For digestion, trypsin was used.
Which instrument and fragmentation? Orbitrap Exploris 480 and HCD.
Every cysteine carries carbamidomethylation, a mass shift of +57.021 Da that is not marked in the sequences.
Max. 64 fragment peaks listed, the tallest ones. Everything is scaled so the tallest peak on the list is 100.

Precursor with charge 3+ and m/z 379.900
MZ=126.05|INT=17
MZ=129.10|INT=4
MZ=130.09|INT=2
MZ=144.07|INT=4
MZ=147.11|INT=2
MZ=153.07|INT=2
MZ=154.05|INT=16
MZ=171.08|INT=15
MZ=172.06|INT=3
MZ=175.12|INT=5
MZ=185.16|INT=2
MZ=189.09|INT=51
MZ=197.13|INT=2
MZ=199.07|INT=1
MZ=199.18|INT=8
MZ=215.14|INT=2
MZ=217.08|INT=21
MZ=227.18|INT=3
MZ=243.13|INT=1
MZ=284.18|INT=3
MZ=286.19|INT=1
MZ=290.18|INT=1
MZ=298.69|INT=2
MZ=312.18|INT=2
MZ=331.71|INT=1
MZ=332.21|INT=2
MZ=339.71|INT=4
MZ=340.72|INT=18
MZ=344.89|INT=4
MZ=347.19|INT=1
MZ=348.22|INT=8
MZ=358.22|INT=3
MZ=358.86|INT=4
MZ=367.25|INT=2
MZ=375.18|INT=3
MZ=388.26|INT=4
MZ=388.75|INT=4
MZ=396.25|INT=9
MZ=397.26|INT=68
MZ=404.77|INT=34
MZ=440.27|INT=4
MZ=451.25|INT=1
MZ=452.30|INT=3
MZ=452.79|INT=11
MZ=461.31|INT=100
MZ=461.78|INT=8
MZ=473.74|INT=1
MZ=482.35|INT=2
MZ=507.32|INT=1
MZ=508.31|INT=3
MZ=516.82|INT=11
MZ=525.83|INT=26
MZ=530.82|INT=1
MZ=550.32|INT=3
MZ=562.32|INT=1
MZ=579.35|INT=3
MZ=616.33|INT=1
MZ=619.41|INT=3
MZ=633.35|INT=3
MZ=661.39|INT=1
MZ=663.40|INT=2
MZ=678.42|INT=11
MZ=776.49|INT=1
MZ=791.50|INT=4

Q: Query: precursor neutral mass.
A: Taking the proton mass 1.00728 off the m/z and then multiplying by 3 gives 1136.678 Da.

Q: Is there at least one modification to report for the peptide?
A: No.

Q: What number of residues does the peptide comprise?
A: Its length is 9 residues.

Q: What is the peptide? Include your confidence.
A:
1) SEIIVRHRK | secure, 99%

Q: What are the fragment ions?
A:
- y1, 147.11
- y3, 440.27
- y4^2, 298.69
- y5^2, 348.22
- y6^2, 404.77
- y7^2, 461.31
- y8^2, 525.83
- b2, 217.08
- y1-H2O, 129.10
- y1-NH3, 130.09
- y2-NH3, 286.19
- y4-NH3, 579.35
- y4-NH3^2, 290.18
- y5-NH3, 678.42
- y5-NH3^2, 339.71
- y6-NH3, 791.50
- y6-NH3^2, 396.25
- y7-NH3^2, 452.79
- y8-H2O^2, 516.82
- b2-H2O, 199.07
- a2, 189.09
- internal II-CO, 199.18
- internal EI-CO, 215.14
- internal II, 227.18
- internal EI, 243.13
- internal IIVR, 482.35